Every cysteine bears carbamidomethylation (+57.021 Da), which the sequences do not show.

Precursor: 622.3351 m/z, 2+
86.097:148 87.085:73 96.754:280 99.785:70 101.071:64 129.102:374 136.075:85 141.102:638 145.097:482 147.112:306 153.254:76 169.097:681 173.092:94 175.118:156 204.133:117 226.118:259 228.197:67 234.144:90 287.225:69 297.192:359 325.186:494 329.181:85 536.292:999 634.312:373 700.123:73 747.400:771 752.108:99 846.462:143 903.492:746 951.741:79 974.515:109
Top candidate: TAPAGVITNQGSK - 0.99
Molecular formula: C52H90N16O19
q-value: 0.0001
Protein match: Uncharacterized protein (TRIADDRAFT_54225, B3RRG1)
Residues: 132-144
Precursor neutral mass: 1242.656 Da
Residues whose order the peaks leave open: T1-A2, T8-G11
Peak annotations:
* 536.292 = y11 2+
* 747.400 = y7
* 903.492 = y9
* 169.097 = int(AP)
* 141.102 = int(AP-CO)
* 325.186 = int(PAGV)
* 145.097 = a2
* 129.102 = y1-H2O
* 634.312 = y6
* 147.112 = y1
* 226.118 = int(PAG)
* 86.097 = Imm-L/I
* 846.462 = y8
* 974.515 = y10
* 173.092 = b2
* 234.144 = y2
* 329.181 = int(ITN)
* 101.071 = Imm-Q

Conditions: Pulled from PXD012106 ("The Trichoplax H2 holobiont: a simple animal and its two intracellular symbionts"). The origin of the sample is Trichoplax sp. H2. Recorded for this sample: material: whole animals. Proteins were proteolysed with trypsin. Fragmentation was carried out by HCD, with Q Exactive as the instrument.